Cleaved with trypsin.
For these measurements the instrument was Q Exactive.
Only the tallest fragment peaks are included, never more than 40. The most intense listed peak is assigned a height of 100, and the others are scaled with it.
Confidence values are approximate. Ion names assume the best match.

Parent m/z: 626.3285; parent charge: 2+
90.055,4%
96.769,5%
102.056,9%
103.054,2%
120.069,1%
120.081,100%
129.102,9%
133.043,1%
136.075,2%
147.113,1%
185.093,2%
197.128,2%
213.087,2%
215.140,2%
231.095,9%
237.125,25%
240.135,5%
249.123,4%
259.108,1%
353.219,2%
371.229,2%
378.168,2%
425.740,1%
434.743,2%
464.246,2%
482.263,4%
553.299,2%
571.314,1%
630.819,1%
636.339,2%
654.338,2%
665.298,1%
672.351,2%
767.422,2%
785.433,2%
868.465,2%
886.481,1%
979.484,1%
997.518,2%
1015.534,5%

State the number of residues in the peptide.
Number of residues: 11.

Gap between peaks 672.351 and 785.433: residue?
The gap is 113.082, which matches leucine or isoleucine (L/I), residue mass 113.084.

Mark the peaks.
{"y1+": 90.055, "y2+": 237.125, "b3+": 371.229, "b5+": 571.314, "b6+": 672.351, "b7+": 785.433, "b8+": 886.481, "b9+": 1015.534, "b2-H2O+": 240.135, "b3-H2O+": 353.219, "b4-H2O+": 482.263, "b5-H2O+": 553.299, "b6-H2O+": 654.338, "b7-H2O+": 767.422, "b8-H2O+": 868.465, "b8-H2O++": 434.743, "b9-H2O+": 997.518, "a1+": 102.056, "int(TI-H2O)": 197.128, "int(TI)": 215.140, "int(TEF)": 378.168, "imm(F)": 120.081}

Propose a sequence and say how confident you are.
EKLEATITEFA (confidence 0.99)

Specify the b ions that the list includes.
b3, b5, b6, b7, b8 and b9.

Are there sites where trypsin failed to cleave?
Yes, 1; the enzyme did not cut after K2.